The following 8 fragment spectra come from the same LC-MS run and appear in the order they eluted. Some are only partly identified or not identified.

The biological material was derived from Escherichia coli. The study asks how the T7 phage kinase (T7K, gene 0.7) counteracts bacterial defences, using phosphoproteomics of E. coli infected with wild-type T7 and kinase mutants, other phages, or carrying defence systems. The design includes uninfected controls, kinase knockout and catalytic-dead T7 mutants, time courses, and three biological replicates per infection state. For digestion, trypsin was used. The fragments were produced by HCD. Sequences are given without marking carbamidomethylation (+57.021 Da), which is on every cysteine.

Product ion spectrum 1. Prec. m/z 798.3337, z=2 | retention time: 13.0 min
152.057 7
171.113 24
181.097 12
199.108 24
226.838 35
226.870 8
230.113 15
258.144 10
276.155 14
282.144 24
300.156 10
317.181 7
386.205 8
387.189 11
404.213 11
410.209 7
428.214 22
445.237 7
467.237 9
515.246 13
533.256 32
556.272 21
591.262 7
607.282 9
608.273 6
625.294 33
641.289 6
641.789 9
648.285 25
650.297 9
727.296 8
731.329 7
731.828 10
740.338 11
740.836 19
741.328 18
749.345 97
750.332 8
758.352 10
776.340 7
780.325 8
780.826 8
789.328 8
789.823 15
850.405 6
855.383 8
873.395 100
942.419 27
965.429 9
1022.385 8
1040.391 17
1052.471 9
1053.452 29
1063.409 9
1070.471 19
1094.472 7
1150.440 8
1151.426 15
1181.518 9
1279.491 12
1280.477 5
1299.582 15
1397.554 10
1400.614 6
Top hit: not identified

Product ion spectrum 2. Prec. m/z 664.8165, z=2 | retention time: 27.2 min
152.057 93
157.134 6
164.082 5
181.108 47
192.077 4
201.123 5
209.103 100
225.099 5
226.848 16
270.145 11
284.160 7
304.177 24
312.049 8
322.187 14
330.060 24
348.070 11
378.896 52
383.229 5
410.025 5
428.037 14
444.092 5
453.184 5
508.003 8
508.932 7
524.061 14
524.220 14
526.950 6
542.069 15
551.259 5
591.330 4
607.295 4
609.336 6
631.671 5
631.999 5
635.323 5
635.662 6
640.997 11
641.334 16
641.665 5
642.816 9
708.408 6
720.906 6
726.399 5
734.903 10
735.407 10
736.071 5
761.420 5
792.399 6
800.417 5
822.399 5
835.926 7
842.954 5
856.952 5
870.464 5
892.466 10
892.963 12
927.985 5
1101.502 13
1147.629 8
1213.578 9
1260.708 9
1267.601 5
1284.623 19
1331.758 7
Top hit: unknown

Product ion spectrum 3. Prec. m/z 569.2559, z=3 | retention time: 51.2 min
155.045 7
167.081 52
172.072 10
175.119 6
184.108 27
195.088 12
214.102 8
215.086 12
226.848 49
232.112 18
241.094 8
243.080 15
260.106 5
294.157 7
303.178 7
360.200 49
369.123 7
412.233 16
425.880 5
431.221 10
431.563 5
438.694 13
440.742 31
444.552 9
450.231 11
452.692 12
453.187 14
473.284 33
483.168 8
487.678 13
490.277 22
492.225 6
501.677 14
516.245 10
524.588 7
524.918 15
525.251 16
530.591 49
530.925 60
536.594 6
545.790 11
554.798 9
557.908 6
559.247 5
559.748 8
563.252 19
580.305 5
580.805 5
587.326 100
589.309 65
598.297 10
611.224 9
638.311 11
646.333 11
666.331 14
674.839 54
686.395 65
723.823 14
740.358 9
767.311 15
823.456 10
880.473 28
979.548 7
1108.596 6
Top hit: QMGNS[Phospho]EVGHVNLGAGR
Assignment confidence: very strong
Mods: phosphorylation on S5
Matched intensity: 56%
Order not fixed by the main ion series: Q1-M2, G3-S5, A14-G15
Labelled peaks: 172.072 is internal GN, 175.119 is y1, 195.088 is internal GH, 232.112 is a2, 243.080 is b2-NH3, 260.106 is b2, 294.157 is internal VGH, 303.178 is y3, 360.200 is y4, 412.233 is y8^2, 440.742 is y9^2, 473.284 is y5, 490.277 is y10^2, 501.677 is b9-H2O^2, 536.594 is prec-H3PO4^3, 545.790 is y11-H2O^2, 554.798 is y11^2, 563.252 is prec-H2O^3, 587.326 is y6, 589.309 is y12-H3PO4^2, 646.333 is y13-H3PO4^2, 674.839 is y14-H3PO4^2, 686.395 is y7, 723.823 is y14^2, 740.358 is y15-H3PO4^2, 823.456 is y8, 880.473 is y9, 979.548 is y10, 1108.596 is y11

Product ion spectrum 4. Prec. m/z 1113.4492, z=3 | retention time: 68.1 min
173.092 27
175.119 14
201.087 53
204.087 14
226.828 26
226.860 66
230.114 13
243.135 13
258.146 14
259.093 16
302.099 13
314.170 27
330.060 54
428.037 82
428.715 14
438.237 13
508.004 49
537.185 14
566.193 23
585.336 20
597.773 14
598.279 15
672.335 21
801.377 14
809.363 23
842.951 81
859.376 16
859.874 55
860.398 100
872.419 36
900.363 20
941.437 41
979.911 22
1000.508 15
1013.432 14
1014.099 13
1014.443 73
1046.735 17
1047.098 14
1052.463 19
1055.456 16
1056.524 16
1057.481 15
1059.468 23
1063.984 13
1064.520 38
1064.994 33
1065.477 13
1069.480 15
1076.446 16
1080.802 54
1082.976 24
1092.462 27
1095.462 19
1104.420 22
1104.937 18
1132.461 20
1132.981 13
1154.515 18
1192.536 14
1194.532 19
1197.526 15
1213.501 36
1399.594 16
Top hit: unknown

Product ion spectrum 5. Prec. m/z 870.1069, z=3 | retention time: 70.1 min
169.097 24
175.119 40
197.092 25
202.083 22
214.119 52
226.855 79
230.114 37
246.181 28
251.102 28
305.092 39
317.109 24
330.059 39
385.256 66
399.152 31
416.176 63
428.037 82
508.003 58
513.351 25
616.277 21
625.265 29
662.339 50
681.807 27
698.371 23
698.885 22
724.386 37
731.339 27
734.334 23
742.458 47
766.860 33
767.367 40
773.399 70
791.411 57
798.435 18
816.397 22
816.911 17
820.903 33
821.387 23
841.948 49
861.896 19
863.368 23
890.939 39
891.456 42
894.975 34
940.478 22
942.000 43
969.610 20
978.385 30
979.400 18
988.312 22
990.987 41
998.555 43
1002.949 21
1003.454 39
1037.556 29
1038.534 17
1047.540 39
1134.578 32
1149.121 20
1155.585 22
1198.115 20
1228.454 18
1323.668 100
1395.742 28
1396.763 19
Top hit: VNSDVLTVSTVNS[Phospho]QDQVTQKPLR
Assignment confidence: strong
Mods: phosphorylation on S13
Matched intensity: 35%
Order not fixed by the main ion series: V1-N2, S3-D4, S9-V17, T18-Q19, P21-L22
Labelled peaks: 175.119 is y1, 197.092 is b2-NH3, 214.119 is b2, 317.109 is internal NSD, 385.256 is y3, 399.152 is b4-NH3, 416.176 is b4, 513.351 is y4, 698.371 is y12-H3PO4^2, 742.458 is y6, 798.435 is y14-H3PO4^2, 841.948 is y15-H3PO4^2, 890.939 is y15^2, 940.478 is y16^2, 942.000 is y17-H3PO4^2, 990.987 is y17^2, 998.555 is y18-H3PO4^2, 1038.534 is y18-H2O^2, 1047.540 is y18^2, 1149.121 is y21-H3PO4^2, 1198.115 is y21^2, 1395.742 is y12-H3PO4

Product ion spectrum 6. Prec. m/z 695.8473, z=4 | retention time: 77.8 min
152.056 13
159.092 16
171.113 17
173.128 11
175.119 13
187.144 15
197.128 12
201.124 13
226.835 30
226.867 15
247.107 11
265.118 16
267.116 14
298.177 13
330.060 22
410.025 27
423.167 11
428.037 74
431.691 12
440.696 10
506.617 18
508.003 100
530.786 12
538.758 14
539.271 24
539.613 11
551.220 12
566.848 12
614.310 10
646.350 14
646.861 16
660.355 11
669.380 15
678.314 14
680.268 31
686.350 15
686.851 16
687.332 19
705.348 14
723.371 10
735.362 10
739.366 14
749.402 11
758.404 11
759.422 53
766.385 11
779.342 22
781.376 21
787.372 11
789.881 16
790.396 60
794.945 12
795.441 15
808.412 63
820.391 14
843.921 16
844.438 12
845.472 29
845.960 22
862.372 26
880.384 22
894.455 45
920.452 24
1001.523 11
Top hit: M[Oxidation]FQQEVTITAPNGLHT[Phospho]RPAAQFVK
Assignment confidence: strong
Mods: oxidation on M1 and phosphorylation on T16
Matched intensity: 33%
Order not fixed by the main ion series: M1-Q3, P11-Q21, F22-K24
Labelled peaks: 197.128 is y3^2, 267.116 is a2, 423.167 is b3, 539.271 is y14^3, 551.220 is b4, 646.350 is y6-NH3, 680.268 is b5, 759.422 is y14-H3PO4^2, 779.342 is b6, 794.945 is y15-H3PO4^2, 795.441 is y15-H3PO4^2 M+1, 808.412 is y14^2, 843.921 is y15^2, 845.472 is y16-H3PO4^2, 862.372 is b7-H2O, 880.384 is b7, 894.455 is y16^2, 1001.523 is y18^2

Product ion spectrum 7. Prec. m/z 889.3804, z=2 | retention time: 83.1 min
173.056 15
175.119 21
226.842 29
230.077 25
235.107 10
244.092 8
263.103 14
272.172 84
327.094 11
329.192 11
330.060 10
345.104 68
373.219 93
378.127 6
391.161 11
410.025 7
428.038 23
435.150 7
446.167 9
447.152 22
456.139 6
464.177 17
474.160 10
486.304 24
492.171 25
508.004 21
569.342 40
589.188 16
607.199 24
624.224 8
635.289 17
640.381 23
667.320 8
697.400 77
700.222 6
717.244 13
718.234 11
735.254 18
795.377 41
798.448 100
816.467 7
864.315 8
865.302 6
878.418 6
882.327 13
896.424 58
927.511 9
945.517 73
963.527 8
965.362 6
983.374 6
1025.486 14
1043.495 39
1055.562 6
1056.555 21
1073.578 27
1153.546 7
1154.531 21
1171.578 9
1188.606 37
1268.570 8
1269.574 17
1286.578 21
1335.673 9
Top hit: DGGDFDQFTGAT[Phospho]ITPR
Assignment confidence: strong
Mods: phosphorylation on T12
Matched intensity: 83%
Order not fixed by the main ion series: D1-G2, G10-A11
Labelled peaks: 173.056 is b2, 175.119 is y1, 230.077 is b3, 235.107 is internal DF-CO, 244.092 is internal DQ, 263.103 is internal DF, 272.172 is y2, 327.094 is b4-H2O, 345.104 is b4, 373.219 is y3, 378.127 is internal DFD, 391.161 is internal FDQ, 435.150 is internal GDFD, 464.177 is a5, 474.160 is b5-H2O, 486.304 is y4, 492.171 is b5, 569.342 is y5-H3PO4, 589.188 is b6-H2O, 607.199 is b6, 640.381 is y6-H3PO4, 667.320 is y5, 697.400 is y7-H3PO4, 717.244 is b7-H2O, 718.234 is b7-NH3, 735.254 is b7, 795.377 is y7, 798.448 is y8-H3PO4, 864.315 is b8-H2O, 865.302 is b8-NH3, 878.418 is y8-H2O, 882.327 is b8, 896.424 is y8, 945.517 is y9-H3PO4, 965.362 is b9-H2O, 983.374 is b9, 1025.486 is y9-H2O, 1043.495 is y9, 1073.578 is y10-H3PO4, 1153.546 is y10-H2O, 1154.531 is y10-NH3, 1188.606 is y11-H3PO4, 1268.570 is y11-H2O, 1286.578 is y11, 1335.673 is y12-H3PO4

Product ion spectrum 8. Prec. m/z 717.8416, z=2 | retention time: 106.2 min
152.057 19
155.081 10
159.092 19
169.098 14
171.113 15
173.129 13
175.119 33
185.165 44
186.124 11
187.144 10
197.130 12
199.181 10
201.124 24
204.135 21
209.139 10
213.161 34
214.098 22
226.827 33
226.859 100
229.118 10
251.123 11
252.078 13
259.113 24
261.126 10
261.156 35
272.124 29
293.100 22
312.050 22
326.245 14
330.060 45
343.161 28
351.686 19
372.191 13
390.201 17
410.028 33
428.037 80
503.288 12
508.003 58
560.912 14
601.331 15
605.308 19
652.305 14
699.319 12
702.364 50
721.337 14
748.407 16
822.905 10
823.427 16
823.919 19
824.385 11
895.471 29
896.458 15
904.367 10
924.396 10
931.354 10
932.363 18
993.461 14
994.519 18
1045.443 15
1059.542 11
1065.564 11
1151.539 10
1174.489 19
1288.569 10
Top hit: GDVAVFFGLS[Phospho]GTGK
Assignment confidence: weak
Close rivals: GDVAVFFGLSGT[Phospho]GK (very weak)
Labelled peaks (top candidate): 186.124 is y2-H2O, 204.135 is y2, 272.124 is b3, 343.161 is b4, 601.331 is y7-H3PO4, 699.319 is y7, 748.407 is y8-H3PO4, 895.471 is y9-H3PO4, 993.461 is y9, 994.519 is y10-H3PO4, 1065.564 is y11-H3PO4, 1288.569 is b13